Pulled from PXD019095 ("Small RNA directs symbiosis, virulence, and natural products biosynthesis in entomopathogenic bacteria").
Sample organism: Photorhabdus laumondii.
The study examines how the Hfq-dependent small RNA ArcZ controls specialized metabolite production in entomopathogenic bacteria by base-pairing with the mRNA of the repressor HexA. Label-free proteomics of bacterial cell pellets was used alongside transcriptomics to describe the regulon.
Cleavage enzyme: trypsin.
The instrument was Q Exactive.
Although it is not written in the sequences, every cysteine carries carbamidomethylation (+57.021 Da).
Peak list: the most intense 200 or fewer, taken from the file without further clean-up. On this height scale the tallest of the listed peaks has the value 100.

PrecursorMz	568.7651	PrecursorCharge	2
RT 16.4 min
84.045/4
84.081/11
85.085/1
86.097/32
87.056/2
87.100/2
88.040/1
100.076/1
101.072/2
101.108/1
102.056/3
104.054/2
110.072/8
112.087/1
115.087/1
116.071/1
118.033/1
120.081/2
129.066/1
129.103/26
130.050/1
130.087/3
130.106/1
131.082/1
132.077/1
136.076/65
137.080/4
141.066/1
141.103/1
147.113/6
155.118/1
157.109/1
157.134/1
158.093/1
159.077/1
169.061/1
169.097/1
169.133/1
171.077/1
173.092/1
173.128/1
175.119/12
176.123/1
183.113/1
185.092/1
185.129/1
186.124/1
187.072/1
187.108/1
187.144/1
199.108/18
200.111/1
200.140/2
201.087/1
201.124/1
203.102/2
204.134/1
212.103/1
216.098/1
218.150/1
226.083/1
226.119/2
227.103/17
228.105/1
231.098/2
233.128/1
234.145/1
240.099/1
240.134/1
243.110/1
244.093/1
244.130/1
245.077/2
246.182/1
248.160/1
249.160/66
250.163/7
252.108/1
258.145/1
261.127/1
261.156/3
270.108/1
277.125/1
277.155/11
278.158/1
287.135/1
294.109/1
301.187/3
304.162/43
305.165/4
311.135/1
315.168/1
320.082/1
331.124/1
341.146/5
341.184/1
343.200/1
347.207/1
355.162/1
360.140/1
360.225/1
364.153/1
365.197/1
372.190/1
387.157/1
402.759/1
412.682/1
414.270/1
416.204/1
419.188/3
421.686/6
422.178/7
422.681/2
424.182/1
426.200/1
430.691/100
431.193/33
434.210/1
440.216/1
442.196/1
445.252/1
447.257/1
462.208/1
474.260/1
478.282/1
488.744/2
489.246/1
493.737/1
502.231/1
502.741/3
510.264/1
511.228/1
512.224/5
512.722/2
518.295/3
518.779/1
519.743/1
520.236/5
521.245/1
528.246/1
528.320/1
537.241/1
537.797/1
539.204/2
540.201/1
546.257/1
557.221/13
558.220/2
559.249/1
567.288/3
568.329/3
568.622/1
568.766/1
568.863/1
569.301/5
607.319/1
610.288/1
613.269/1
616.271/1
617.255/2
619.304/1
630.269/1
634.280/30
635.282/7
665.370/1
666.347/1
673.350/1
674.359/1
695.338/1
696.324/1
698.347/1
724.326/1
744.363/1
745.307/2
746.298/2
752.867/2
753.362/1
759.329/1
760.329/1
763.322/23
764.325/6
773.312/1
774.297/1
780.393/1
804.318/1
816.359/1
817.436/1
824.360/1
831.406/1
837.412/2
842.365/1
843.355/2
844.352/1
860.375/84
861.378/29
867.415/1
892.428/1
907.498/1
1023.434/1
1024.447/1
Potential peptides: {"LYPENTDER": "confident"}
Monoisotopic mass: 1135.5146 Da; Intensity explained: 80%; Bonds covered: 8 of 8; Protein: PTS mannose transporter subunit IID (manZ, A0A6L9JXA6); Protein's organism: Photorhabdus laumondii; Observed mass: 1135.516 Da
Annotation:
imm(E-H2O)	84.045
imm(L/I)	86.097
imm(N)	87.056
imm(L/I) M+1	87.100
imm(D)	88.040
imm(E)	102.056
imm(R-NH3)	112.087
imm(Y)	136.076
imm(Y) M+1	137.080
y1-H2O	157.109
y1-NH3	158.093
y1	175.119
y1 M+1	176.123
internal-PE-CO	199.108
internal-PE-CO M+1	200.111
internal-NT	216.098
internal-EN-H2O	226.083
internal-PE	227.103
internal-PE M+1	228.105
internal-YP-CO	233.128
internal-EN	244.093
internal-DE	245.077
a2	249.160
a2 M+1	250.163
y4-NH3^2	252.108
internal-YP	261.127
b2	277.155
b2 M+1	278.158
y2-NH3	287.135
y2	304.162
y2 M+1	305.165
internal-NTD	331.124
internal-PEN	341.146
y3	419.188
y7-H2O^2	421.686
y7-NH3^2	422.178
y7-NH3^2 M+1	422.681
y7^2	430.691
y7^2 M+1	431.193
internal-PENT	442.196
y4-H2O	502.231
y8^2	512.224
y8^2 M+1	512.722
y4	520.236
y4 M+1	521.245
internal-PENTD	557.221
internal-PENTD M+1	558.220
precursor^2	568.766
y5-H2O	616.271
y5-NH3	617.255
y5	634.280
y5 M+1	635.282
y6-H2O	745.307
y6-NH3	746.298
y6	763.322
y6 M+1	764.325
y7-H2O	842.365
y7-NH3	843.355
y7-NH3 M+1	844.352
y7	860.375
y7 M+1	861.378
y8	1023.434
y8 M+1	1024.447
Looks chimeric with: AKDEADEKDAIASVNK (3+, m/z 568.62): y1 147.113, b2 200.140, y2 261.156, b3 315.168, y3 360.225, y4 447.257, y5 518.295, b6 630.269, y8 817.436